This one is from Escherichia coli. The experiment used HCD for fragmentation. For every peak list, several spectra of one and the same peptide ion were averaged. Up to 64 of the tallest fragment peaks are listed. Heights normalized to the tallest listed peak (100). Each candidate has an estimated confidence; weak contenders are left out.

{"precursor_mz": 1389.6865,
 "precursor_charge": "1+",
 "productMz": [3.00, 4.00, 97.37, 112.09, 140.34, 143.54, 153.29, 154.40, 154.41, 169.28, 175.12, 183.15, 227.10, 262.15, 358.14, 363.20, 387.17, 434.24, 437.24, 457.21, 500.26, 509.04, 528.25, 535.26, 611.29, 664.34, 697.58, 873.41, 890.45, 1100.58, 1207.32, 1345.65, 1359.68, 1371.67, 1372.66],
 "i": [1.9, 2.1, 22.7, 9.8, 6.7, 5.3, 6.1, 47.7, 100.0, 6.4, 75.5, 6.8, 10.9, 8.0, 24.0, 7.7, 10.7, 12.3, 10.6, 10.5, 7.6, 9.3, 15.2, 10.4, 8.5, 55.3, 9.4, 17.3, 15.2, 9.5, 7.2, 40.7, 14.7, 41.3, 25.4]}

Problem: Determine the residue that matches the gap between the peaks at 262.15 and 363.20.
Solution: The interval measures 101.05 and matches threonine (T), residue mass 101.05.

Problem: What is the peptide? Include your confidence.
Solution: SMAPLPEMVATSR (99%)

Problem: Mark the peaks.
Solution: 175.12 [y1], 664.34 [y6], 1371.67 [parent-H2O], 1372.66 [parent-NH3], 358.14 [int PEM], 873.41 [y8-NH3], 528.25 [int PEMVA], 890.45 [y8], 434.24 [y4], 227.10 [int PE], 387.17 [b4], 437.24 [int PLPE], 457.21 [int PEMV], 112.09 [Imm-R-NH3], 1100.58 [y10], 262.15 [y2], 363.20 [y3], 500.26 [b5]

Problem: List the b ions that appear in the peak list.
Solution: b4 and b5.